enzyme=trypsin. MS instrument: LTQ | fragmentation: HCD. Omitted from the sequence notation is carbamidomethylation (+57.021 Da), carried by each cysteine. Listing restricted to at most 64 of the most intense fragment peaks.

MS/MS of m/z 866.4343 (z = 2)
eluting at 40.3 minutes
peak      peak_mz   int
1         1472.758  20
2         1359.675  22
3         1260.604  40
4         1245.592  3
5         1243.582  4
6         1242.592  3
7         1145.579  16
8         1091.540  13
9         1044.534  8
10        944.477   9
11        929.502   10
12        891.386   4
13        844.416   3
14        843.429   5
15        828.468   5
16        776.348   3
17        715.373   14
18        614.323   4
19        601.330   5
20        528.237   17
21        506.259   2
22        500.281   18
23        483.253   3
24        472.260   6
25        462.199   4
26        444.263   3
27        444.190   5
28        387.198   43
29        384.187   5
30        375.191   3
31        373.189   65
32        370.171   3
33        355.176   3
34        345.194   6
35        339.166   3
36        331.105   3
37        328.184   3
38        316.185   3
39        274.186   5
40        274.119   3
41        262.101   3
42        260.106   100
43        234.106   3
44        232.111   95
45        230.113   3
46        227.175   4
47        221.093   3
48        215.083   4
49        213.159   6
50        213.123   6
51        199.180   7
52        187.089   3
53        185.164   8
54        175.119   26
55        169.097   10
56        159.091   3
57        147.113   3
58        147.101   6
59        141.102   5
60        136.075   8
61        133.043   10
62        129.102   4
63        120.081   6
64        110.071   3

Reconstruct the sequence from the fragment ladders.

The precursor has m/z 866.4343 and charge 2+, which gives a neutral mass of 1730.854 Da.

Start at 19.018 (water plus a proton) and follow the y series from the C-terminus:
y1 175.119: +156.101 = R
y3 387.198: +212.079 = a gap, perhaps D + P
y4 500.281: +113.083 = L/I
y5 601.330: +101.049 = T
y6 715.373: +114.043 = N
y8 929.502: +214.129 = a gap, perhaps L/I + T
y9 1044.534: +115.032 = D
y10 1145.579: +101.045 = T
y11 1260.604: +115.025 = D
y12 1359.675: +99.071 = V
y13 1472.758: +113.083 = L/I
From the final y ion to the whole peptide (MH+): 259.10 = a gap, perhaps C(+57.02) + V, or M + Q

b series | from N-terminus | start H+ (1.007):
b2 260.106: +259.099 = a gap, perhaps C(+57.02) + V, or M + Q
b3 373.189: +113.083 = L/I
b4 472.260: +99.071 = V

Putting the steps together: <gap 259.099>LVDTD<gap 214.129>NTL<gap 212.079>R. This is not a full sequence. L = Leu or Ile.

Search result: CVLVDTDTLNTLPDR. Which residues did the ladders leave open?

C[Carbamidomethyl]V weighs 259.099, for the gap of 259.099.
TL weighs 214.132, for the gap of 214.129.
PD weighs 212.080, for the gap of 212.079.
The peptide's calculated mass is 1730.851 Da.

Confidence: firm
Assignments: a1 at 133.043 | y1 at 175.119 | int(VL-CO) at 185.164 | int(VL) at 213.159 | a2 at 232.111 | b2 at 260.106 | int(LVD) at 328.184 | a3 at 345.194 | b3-H2O at 355.176 | y3-NH3 at 370.171 | b3 at 373.189 | y3 at 387.198 | a4 at 444.263 | b4 at 472.260 | y4-NH3 at 483.253 | y4 at 500.281 | y5 at 601.330 | y6 at 715.373 | y8 at 929.502 | y9 at 1044.534 | y10 at 1145.579 | y11-H2O at 1242.592 | y11-NH3 at 1243.582 | y11 at 1260.604 | y12 at 1359.675 | y13 at 1472.758